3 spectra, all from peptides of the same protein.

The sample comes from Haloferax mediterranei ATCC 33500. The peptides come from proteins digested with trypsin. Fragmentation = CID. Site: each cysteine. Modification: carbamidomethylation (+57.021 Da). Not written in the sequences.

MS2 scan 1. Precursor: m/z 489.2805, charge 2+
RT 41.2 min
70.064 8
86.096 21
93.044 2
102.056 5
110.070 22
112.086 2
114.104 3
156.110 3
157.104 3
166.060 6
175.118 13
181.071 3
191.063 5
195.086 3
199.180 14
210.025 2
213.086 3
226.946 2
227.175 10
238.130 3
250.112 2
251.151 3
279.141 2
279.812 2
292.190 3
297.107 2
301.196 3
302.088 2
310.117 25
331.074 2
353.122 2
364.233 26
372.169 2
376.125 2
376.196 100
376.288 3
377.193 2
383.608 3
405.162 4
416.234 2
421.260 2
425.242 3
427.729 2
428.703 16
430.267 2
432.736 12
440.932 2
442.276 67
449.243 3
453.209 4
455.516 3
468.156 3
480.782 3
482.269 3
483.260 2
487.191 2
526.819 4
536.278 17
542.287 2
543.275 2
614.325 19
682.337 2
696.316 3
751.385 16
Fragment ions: 376.196 y7(2+); 442.276 y4; 364.233 b3; 110.070 immonium H; 86.096 immonium L/I; 614.325 y6; 536.278 b5; 751.385 y7; 199.180 a2; 175.118 y1; 432.736 y8(2+); 227.175 b2; 70.064 immonium P; 195.086 internal HG; 251.151 internal IH; 213.086 internal DP; 112.086 immonium R-NH3; 421.260 b4
Likeliest peptide: IIHGDPGIR
Certainty: near certain

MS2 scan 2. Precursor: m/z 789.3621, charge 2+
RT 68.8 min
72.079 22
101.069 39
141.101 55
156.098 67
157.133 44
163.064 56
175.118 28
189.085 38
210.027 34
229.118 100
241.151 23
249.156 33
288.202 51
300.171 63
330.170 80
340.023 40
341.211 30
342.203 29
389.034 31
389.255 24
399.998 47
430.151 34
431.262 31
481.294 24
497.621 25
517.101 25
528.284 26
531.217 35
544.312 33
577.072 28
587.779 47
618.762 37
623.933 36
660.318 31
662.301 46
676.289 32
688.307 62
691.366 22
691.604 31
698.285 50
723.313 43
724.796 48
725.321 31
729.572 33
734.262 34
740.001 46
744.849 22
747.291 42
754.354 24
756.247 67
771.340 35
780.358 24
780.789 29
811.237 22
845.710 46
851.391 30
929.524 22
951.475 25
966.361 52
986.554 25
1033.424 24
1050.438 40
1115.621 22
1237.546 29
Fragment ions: 229.118 b2; 688.307 b5; 1050.438 y9; 618.762 y10(2+); 771.340 b6-H2O; 676.289 y6; 660.318 a5; 342.203 b3; 175.118 y1; 528.284 b4; 780.358 p-H2O(2+); 1033.424 y9-NH3; 72.079 immonium V
Likeliest peptide: VQ[Deamidated]LWCTIGAEDER
Certainty: very likely

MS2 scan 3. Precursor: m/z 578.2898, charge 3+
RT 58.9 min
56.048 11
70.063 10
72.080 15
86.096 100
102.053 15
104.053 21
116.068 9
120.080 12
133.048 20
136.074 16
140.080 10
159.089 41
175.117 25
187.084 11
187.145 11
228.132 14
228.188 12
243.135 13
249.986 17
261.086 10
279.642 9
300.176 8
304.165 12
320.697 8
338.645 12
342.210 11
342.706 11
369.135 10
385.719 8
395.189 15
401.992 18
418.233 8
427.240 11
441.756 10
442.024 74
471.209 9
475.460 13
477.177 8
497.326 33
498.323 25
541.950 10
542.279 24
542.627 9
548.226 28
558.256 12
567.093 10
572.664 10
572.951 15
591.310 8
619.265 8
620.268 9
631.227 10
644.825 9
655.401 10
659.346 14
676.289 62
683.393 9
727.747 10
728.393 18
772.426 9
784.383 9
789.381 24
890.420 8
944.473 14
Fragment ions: 86.096 immonium L/I; 676.289 y6; 159.089 immonium W; 497.326 b4; 548.226 y4; 175.117 y1; 789.381 y7; 102.053 immonium E; 395.189 y7(2+); 72.080 immonium V; 944.473 b7; 338.645 y6(2+); 304.165 y2; 120.080 b2-NH3(2+); 655.401 a5; 683.393 b5; 619.265 y5; 890.420 y8
Likeliest peptide: RVQLWCTIGAEDER
Certainty: near certain

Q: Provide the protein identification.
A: Uncharacterized protein (HFX_0661, I3R2C5).

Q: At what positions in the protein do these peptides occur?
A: IIHGDPGIR (5-13), RVQLWCTIGAEDER (41-54), VQLWCTIGAEDER (42-54).

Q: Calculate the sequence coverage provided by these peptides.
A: The protein has 87 residues and they cover 23 of them (26%).